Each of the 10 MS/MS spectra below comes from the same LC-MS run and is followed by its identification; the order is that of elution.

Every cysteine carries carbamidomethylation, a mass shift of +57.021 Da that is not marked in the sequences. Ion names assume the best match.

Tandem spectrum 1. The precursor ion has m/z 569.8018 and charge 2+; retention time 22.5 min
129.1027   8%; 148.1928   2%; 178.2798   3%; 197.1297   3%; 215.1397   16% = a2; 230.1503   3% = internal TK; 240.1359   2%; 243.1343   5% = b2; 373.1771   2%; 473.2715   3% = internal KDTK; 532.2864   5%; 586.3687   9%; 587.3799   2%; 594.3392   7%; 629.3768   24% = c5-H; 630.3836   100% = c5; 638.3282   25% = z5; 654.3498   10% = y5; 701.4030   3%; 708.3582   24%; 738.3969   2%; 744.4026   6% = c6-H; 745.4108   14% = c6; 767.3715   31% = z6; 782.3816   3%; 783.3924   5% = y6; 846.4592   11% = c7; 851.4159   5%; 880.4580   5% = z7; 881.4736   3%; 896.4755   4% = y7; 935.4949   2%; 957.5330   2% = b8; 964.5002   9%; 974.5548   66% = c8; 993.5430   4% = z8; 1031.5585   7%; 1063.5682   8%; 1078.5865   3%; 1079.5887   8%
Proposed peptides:
1. EIIEKDTKY 99%
Mods: none
Calculated mass: 1137.5918 Da
Share of listed intensity explained: 73%
Source protein: Nuclear envelope integral membrane protein 1 (NEMP1, O14524)
Location: 143-151
Taxon: Homo sapiens

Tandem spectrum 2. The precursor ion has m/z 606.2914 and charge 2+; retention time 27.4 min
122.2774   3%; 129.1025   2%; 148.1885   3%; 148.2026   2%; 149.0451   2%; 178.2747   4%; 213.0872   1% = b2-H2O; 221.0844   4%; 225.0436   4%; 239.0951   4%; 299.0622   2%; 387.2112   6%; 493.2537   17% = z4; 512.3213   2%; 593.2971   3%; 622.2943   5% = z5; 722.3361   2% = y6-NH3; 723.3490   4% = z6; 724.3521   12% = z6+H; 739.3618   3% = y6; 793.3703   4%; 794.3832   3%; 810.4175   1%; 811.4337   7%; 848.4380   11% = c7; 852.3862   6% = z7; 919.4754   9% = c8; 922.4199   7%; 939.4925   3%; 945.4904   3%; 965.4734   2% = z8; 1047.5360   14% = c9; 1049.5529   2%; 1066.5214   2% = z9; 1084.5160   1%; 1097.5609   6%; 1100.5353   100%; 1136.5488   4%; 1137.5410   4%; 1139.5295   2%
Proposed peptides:
1. ETLETEKAQY 99%
Mods: none
Calculated mass: 1210.5717 Da
Share of listed intensity explained: 32%
Source protein: Alpha-centractin (ACTR1A, P61163)
Location: 232-241
Taxon: Homo sapiens

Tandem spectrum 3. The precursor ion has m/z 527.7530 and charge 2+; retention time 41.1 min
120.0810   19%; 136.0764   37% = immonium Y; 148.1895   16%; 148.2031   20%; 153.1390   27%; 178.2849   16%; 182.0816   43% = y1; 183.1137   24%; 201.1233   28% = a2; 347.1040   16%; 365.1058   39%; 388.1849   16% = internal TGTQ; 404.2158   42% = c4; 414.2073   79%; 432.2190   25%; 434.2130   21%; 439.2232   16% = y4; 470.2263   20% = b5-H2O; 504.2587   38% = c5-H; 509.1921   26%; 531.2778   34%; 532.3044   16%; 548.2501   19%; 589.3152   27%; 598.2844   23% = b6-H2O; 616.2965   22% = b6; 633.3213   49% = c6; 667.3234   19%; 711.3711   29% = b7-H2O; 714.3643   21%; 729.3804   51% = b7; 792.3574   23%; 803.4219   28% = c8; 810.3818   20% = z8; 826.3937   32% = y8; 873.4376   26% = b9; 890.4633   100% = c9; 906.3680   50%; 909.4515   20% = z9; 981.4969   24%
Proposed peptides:
1. EVTGTQIGSY 90%
Mods: none
Calculated mass: 1053.4979 Da
Share of listed intensity explained: 53%

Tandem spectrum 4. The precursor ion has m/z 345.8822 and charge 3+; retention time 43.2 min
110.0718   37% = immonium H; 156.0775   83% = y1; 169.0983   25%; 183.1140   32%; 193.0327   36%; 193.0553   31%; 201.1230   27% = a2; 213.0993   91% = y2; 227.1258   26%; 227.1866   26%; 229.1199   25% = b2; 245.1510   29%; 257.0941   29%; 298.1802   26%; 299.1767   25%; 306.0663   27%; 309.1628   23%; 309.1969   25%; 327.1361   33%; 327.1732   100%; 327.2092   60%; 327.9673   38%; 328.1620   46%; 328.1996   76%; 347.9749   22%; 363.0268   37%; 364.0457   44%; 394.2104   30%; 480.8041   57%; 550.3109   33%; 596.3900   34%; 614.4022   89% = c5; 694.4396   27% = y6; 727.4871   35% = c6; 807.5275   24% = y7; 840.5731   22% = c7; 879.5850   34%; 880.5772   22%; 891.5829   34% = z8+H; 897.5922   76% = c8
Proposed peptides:
1. EVIVRIIGH 95%
Mods: none
Calculated mass: 1034.6237 Da
Share of listed intensity explained: 36%
Source protein: Insulin-like growth factor 2 mRNA-binding protein 2 (IGF2BP2, Q9Y6M1)
Location: 556-564
Taxon: Homo sapiens

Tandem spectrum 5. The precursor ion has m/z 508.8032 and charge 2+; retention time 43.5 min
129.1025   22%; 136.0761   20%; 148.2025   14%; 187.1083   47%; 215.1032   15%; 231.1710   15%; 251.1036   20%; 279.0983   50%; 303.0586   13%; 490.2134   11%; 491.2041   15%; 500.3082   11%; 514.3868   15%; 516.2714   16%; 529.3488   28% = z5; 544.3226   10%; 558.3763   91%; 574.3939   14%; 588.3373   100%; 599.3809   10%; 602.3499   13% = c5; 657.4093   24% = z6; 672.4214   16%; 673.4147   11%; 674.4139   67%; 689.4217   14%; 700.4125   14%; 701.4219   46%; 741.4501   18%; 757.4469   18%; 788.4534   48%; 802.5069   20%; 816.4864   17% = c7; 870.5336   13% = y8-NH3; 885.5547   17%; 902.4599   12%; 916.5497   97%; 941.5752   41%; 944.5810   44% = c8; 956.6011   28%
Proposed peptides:
1. ETIQIITKA 90%
Mods: none
Calculated mass: 1015.5914 Da
Share of listed intensity explained: 12%
Source protein: Ubiquitin carboxyl-terminal hydrolase 25 (USP25, Q9UHP3)
Location: 756-764
Taxon: Homo sapiens

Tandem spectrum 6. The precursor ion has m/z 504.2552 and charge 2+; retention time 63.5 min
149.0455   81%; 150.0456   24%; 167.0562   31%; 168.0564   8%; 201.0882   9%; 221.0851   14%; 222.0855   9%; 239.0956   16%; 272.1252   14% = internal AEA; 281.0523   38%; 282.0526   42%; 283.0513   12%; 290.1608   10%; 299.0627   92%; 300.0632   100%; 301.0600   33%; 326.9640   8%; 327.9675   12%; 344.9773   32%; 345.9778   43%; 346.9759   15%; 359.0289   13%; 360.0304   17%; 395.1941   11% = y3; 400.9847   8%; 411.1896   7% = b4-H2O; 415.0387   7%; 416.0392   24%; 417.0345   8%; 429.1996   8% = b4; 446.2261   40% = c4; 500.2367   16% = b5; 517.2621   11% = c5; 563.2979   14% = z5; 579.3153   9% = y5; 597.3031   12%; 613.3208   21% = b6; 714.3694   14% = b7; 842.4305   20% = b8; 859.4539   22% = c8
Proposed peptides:
1. EVAEAITQF 99%
Mods: none
Calculated mass: 1006.4971 Da
Share of listed intensity explained: 22%
Source protein: Protein phosphatase 1H (PPM1H, Q9ULR3)
Location: 447-455
Taxon: Homo sapiens

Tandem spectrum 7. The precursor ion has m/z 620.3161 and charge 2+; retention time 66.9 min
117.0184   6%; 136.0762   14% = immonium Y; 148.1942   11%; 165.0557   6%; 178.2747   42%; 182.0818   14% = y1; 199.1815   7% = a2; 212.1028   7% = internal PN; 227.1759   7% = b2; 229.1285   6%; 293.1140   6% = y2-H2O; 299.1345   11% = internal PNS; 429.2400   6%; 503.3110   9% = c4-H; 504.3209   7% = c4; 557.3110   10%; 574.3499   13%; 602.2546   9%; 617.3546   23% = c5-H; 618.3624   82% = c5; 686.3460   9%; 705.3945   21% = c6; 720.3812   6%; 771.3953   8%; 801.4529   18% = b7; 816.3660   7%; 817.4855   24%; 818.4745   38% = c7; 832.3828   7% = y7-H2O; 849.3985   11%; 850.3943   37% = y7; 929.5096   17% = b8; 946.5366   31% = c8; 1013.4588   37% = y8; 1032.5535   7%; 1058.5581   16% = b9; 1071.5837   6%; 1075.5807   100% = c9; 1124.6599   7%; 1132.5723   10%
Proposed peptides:
1. LIYPNSIQEY 99%
Mods: none
Calculated mass: 1238.6183 Da
Share of listed intensity explained: 72%
Source protein: Lysosomal-associated transmembrane protein 4B (LAPTM4B, Q86VI4)
Location: 214-223
Taxon: Homo sapiens

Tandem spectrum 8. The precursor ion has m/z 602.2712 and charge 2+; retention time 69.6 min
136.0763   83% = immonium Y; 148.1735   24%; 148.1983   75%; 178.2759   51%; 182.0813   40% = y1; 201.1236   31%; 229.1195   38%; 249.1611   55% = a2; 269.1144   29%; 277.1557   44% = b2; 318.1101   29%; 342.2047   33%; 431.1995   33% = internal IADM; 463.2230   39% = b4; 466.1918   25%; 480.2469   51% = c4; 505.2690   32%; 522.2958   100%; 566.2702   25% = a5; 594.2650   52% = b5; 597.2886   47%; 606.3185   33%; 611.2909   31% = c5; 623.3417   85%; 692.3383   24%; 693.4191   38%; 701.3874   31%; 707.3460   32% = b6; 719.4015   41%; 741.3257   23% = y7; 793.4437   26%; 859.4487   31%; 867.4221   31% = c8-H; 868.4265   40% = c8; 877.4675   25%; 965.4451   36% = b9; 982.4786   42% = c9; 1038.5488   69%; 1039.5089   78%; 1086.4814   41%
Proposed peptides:
1. YIADMISGNGY 95%
Mods: none
Calculated mass: 1202.5278 Da
Share of listed intensity explained: 39%
Source protein: Carboxymethylenebutenolidase homolog (CMBL, Q96DG6)
Location: 61-71
Taxon: Homo sapiens

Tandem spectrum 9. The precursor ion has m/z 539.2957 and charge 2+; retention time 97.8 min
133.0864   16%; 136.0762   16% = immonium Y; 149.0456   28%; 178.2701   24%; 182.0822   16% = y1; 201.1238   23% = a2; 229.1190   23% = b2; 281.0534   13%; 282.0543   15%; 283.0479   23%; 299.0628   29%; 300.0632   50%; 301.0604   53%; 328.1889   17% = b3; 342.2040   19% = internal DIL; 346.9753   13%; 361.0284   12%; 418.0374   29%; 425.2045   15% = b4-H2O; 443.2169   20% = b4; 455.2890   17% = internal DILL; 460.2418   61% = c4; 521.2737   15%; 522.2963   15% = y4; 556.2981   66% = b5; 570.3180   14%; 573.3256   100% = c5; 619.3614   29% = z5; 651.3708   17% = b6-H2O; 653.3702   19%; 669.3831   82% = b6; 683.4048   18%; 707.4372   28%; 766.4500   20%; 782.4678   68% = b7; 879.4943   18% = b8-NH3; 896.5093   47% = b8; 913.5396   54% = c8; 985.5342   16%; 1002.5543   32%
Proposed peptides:
1. EVVDILLNY 99%
Mods: none
Calculated mass: 1076.5754 Da
Share of listed intensity explained: 61%
Source protein: Glutamate decarboxylase 1 (GAD1, Q99259)
Location: 119-127
Taxon: Homo sapiens

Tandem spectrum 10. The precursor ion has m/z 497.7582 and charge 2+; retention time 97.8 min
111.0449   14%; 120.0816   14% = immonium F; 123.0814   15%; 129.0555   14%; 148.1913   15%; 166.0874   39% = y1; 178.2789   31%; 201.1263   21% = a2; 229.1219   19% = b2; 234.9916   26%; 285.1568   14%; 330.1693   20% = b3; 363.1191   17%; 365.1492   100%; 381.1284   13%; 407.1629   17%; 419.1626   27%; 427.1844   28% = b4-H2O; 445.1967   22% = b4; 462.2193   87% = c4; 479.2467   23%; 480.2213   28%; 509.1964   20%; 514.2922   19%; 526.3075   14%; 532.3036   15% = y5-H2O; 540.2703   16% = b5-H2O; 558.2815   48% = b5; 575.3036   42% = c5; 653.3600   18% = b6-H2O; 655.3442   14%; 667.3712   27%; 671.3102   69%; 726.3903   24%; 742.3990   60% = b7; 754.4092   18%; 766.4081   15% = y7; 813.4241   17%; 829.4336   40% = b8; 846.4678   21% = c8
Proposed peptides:
1. EVTDLLASF 85%
2. other 15%
Mods: none
Calculated mass: 993.5019 Da
Share of listed intensity explained: 48%
Source protein: Ankyrin repeat domain-containing protein 54 (ANKRD54, Q6NXT1)
Location: 279-287
Taxon: Homo sapiens

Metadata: The sample was taken from Homo sapiens. The study builds training data for HLA class I binding and presentation prediction by immunopeptidomics of mono-allelic K562 cell lines, each stably transfected with a single HLA allele. Twelve lung and colorectal tumor tissues were processed the same way to validate the predictions. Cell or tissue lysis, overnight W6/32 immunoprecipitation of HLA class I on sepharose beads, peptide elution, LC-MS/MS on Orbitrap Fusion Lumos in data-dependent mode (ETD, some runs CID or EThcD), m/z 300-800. No digest: the peptides were measured without adding a protease. How were the spectra acquired? On Orbitrap Fusion Lumos, using EThcD.